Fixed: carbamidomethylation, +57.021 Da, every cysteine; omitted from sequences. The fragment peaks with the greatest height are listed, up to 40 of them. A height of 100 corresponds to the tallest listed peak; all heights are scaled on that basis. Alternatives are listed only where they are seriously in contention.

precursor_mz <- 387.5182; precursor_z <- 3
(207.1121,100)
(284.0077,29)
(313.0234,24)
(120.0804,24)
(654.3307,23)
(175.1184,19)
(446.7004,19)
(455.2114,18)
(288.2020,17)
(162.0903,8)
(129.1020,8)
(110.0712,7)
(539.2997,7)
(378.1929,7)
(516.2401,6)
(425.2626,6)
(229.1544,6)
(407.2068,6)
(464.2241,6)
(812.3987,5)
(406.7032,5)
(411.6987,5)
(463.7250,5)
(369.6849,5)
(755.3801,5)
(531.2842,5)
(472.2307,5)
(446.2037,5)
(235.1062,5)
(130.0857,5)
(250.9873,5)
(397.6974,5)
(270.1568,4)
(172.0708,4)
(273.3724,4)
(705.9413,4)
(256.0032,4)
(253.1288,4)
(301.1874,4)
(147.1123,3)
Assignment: SFNGTDNHIR (0.99)
Modified residues: none
Chemical formula: C48H73N17O17
Intensity explained: 64%
Cleavages seen: 8 of 9
Source protein: Protein FAM83B (FAM83B, Q5T0W9)
Residues: 466-475
Organism: Homo sapiens
Annotation:
* 207.1121 = a2+
* 120.0804 = F immonium
* 654.3307 = y5+
* 175.1184 = y1+
* 455.2114 = y8-NH3++
* 288.2020 = y2+
* 110.0712 = H immonium
* 539.2997 = y4+
* 378.1929 = y6++
* 425.2626 = y3+
* 407.2068 = y7++ iso1
* 464.2241 = y8++ iso1
* 812.3987 = y7+
* 406.7032 = y7++
* 463.7250 = y8++
* 755.3801 = y6+
* 235.1062 = b2+
* 397.6974 = y7-H2O++
* 270.1568 = y4++
* 172.0708 = internal NG

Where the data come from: Species of origin: Homo sapiens. For digestion, trypsin was used. Fragmentation = HCD.